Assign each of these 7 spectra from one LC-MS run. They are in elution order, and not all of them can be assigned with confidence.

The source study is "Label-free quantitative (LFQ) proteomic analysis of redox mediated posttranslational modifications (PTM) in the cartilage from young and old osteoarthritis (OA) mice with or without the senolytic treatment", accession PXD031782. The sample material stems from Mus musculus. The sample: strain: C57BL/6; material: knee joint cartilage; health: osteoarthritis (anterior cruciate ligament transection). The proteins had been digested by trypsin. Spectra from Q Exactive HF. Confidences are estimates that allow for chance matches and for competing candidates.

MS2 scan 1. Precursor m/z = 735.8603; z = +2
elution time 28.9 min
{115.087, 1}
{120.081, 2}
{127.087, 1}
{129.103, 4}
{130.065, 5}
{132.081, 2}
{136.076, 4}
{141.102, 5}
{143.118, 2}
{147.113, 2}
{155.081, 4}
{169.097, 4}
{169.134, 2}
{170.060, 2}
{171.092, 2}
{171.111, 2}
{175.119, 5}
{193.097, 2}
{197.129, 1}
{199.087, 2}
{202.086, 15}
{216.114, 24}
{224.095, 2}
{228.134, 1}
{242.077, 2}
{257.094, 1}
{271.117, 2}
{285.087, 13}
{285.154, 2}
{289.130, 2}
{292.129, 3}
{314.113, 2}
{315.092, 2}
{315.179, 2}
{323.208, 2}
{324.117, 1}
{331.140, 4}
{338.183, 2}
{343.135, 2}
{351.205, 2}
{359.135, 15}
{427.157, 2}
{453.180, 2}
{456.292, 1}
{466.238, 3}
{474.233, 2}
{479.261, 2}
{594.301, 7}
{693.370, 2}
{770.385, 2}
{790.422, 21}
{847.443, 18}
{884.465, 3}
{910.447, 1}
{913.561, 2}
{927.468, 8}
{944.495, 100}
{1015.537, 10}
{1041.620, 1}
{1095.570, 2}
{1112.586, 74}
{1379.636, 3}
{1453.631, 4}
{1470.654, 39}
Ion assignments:
internal-PG-CO	127.087
imm. Y	136.076
internal-PA-CO	141.102
internal-PG	155.081
internal-PA	169.097
internal-PV-CO	169.134
y1	175.119
internal-PV	197.129
a1	216.114
internal-VQ	228.134
internal-QY	292.129
a2	331.140
y2	338.183
internal-PGPV	351.205
b2	359.135
y3	466.238
internal-PGPVQ	479.261
y4	594.301
y5	693.370
y6	790.422
y7	847.443
y8-NH3	927.468
y8	944.495
y9	1015.537
y10	1112.586
Call: (+57.02)-WDPAPGPVQQYR
Posterior probability: 0.75
Runners-up: something unlisted - 0.25
Precursor neutral mass: 1469.706 Da

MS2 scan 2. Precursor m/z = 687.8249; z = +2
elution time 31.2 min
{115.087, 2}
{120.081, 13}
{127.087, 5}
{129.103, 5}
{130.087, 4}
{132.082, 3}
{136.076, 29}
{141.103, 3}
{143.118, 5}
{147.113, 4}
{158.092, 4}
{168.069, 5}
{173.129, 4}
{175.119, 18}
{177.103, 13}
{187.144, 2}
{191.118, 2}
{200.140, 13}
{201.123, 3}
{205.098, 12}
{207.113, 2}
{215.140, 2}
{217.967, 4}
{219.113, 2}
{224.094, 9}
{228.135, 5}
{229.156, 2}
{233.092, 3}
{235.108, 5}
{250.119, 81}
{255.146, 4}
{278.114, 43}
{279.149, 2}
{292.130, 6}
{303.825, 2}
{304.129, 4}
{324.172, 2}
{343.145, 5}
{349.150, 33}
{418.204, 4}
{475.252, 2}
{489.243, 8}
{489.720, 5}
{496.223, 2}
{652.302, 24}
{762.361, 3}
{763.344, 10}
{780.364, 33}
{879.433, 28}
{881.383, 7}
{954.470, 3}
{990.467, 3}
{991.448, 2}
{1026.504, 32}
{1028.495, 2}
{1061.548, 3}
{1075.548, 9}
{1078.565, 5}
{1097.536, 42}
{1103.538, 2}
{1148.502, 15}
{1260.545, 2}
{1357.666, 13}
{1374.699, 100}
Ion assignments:
imm. F	120.081
imm. Y	136.076
y1-NH3	158.092
y1	175.119
internal-AF-CO	191.118
internal-VQ-CO	200.140
internal-YA-CO	207.113
internal-AF	219.113
internal-VQ	228.135
internal-YA	235.108
a2	250.119
b2	278.114
internal-QY	292.130
b3	349.150
y3	418.204
y4	489.243
b4	496.223
y5	652.302
y6-H2O	762.361
y6-NH3	763.344
y6	780.364
y7	879.433
y8	1026.504
y9	1097.536
Call: (+57.02)-GYAFVQYANER
Posterior probability: 0.60
Runners-up: something unlisted - 0.40
Precursor neutral mass: 1373.635 Da

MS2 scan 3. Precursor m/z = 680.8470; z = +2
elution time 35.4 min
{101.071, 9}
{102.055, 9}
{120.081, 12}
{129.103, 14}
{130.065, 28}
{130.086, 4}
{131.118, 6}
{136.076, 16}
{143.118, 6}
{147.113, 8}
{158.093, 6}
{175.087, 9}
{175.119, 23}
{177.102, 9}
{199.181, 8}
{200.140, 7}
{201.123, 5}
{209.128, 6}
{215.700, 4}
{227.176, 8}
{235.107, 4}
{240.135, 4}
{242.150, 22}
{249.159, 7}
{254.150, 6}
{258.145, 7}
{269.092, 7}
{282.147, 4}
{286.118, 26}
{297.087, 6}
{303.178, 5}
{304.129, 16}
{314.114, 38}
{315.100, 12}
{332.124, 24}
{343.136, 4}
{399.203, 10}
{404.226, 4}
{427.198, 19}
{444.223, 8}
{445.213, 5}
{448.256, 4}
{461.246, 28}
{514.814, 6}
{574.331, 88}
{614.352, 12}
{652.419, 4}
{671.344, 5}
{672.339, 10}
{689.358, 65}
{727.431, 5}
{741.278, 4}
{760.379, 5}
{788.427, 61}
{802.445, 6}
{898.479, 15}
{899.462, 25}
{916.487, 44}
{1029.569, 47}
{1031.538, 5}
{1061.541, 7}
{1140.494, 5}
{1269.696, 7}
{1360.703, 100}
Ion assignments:
imm. Q	101.071
a1	102.055
y1-NH3	158.093
y1	175.119
internal-LQ	242.150
y2	303.178
a2	304.129
b2-H2O	314.114
b2	332.124
y3	404.226
b3-H2O	427.198
y4-NH3	444.223
b3	445.213
y4	461.246
y5	574.331
y6-H2O	671.344
b5	672.339
y6	689.358
y7	788.427
y8-H2O	898.479
y8-NH3	899.462
y8	916.487
y9	1029.569
Call: EW(+15.99)LQVDLGTQR
Posterior probability: 0.75
Runners-up: something unlisted - 0.25
Precursor neutral mass: 1359.679 Da

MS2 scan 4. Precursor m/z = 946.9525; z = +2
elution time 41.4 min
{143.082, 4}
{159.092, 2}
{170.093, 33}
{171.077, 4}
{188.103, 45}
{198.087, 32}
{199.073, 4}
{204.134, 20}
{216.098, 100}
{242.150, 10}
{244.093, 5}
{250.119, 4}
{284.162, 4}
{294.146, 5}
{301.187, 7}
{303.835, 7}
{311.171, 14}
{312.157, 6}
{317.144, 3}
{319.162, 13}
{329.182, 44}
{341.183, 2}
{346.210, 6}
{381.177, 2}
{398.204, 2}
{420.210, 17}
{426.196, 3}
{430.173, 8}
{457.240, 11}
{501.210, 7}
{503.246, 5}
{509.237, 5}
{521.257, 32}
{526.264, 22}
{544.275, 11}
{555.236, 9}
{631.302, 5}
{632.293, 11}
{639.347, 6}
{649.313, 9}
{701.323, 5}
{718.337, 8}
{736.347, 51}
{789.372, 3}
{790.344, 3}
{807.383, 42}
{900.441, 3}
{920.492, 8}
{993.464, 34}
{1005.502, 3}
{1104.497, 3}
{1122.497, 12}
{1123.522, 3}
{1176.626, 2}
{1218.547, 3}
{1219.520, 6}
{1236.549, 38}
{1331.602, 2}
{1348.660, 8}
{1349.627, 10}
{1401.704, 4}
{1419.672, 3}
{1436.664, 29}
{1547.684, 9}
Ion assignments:
imm. W	159.092
a2	188.103
b2-H2O	198.087
y2	204.134
b2	216.098
internal-LQ	242.150
internal-NE	244.093
a3	301.187
b3-H2O	311.171
internal-SQT	317.144
y3	319.162
b3	329.182
y4	420.210
internal-NEW	430.173
b4	457.240
internal-NEWA	501.210
y5-H2O	503.246
y5	521.257
b5-H2O	526.264
b5	544.275
y6-H2O	631.302
y6-NH3	632.293
b6-H2O	639.347
y6	649.313
y7-H2O	718.337
y7	736.347
y8-H2O	789.372
y8	807.383
b8	900.441
y9	993.464
y10-H2O	1104.497
y10	1122.497
y11-H2O	1218.547
y11-NH3	1219.520
y11	1236.549
y12	1349.627
y13	1436.664
y14-NH3	1547.684
Call: (+57.02)-SALQSINEWASQTTDGK
Posterior probability: 0.70
Runners-up: something unlisted - 0.30
Precursor neutral mass: 1891.890 Da

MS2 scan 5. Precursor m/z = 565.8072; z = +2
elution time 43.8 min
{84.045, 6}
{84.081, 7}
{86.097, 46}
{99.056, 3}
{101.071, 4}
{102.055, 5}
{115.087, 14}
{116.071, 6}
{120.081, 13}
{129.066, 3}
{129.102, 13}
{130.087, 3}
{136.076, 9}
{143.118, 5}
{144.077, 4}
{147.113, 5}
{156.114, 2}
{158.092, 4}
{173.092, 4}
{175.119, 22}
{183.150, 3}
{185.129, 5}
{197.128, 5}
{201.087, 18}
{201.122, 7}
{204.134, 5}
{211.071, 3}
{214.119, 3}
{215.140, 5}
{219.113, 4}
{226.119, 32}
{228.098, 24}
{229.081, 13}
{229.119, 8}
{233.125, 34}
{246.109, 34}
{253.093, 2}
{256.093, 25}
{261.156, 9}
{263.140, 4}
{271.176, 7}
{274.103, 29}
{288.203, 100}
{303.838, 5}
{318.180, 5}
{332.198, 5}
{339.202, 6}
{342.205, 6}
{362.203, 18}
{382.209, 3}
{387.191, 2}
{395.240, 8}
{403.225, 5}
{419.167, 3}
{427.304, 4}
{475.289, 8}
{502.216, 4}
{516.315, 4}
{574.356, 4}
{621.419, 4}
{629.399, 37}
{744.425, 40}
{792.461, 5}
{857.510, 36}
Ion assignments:
imm. E-H2O	84.045
imm. L/I	86.097
imm. E	102.055
y1-NH3	158.092
y1	175.119
internal-LD-CO	201.122
internal-LD	229.119
a2	246.109
b2-H2O	256.093
y2-NH3	271.176
b2	274.103
y2	288.203
internal-LDL	342.205
b3	387.191
b4	502.216
y4	516.315
y5	629.399
y6	744.425
y7	857.510
Call: (+57.02)-SELDLLDIR
Posterior probability: 0.50
Runners-up: (+57.02)-SEIDLLDIR - 0.25; something unlisted - 0.25
I/L variants: identical fragment masses.
Precursor neutral mass: 1129.600 Da

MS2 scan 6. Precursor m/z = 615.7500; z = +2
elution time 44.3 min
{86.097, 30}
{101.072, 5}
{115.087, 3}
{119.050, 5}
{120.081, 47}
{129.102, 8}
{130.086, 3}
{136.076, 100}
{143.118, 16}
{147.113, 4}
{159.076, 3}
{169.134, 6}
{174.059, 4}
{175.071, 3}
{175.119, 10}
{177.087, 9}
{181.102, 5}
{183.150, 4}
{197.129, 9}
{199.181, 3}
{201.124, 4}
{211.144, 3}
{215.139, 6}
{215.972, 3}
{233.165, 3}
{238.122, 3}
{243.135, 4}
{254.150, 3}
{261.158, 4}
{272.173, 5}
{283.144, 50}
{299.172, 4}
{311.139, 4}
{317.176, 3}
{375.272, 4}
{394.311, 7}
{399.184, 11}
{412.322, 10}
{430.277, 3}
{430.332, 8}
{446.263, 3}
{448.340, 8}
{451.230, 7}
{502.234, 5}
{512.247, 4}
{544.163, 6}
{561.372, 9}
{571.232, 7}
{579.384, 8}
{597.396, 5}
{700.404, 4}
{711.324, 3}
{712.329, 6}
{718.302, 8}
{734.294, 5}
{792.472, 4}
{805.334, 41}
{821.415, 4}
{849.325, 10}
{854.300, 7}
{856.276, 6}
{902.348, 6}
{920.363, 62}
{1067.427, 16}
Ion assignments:
imm. L/I	86.097
imm. F	120.081
imm. Y	136.076
y2-H2O	159.076
internal-SS	175.071
y2	177.087
internal-LS	201.124
a2	283.144
b2	311.139
y6	571.232
y7	718.302
y8	805.334
b7	854.300
y9-H2O	902.348
y9	920.363
y10	1067.427
Call: YFDSFGDLSSA and a sodium ion in place of a proton (+21.982 Da), position not fixed by the fragments
Posterior probability: 0.90
Precursor neutral mass: 1229.485 Da

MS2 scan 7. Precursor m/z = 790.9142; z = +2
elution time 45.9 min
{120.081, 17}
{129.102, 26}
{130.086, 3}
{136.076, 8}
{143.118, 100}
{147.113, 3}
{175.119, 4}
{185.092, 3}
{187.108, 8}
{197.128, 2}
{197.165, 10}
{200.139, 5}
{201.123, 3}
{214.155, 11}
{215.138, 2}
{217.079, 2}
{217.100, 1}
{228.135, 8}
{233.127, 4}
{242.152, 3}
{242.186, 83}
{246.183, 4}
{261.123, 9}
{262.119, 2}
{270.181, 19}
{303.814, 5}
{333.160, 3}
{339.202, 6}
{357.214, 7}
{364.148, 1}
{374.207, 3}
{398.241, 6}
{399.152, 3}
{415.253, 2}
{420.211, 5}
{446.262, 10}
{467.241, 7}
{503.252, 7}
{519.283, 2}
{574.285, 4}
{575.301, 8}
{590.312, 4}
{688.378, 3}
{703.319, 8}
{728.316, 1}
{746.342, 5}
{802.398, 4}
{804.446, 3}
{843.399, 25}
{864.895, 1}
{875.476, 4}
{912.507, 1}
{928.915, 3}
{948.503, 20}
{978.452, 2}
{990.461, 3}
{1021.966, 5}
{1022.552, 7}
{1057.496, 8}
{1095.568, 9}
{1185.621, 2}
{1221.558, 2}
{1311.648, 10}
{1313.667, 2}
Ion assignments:
imm. F	120.081
y1-H2O	129.102
y1-NH3	130.086
imm. Y	136.076
a1	143.118
y1	147.113
internal-VS	187.108
internal-PY-CO	233.127
a2	242.186
y2	246.183
internal-PY	261.123
b2	270.181
b3-H2O	339.202
b3	357.214
internal-SEF	364.148
internal-PYI	374.207
y4	446.262
internal-PYIE	503.252
internal-PYIEA	574.285
y5	575.301
y6	688.378
y8	948.503
y9	1095.568
y11	1311.648
Call: (+57.02)-LVSEFPYIEAEVK
Posterior probability: 0.75
Runners-up: something unlisted - 0.25
Precursor neutral mass: 1579.814 Da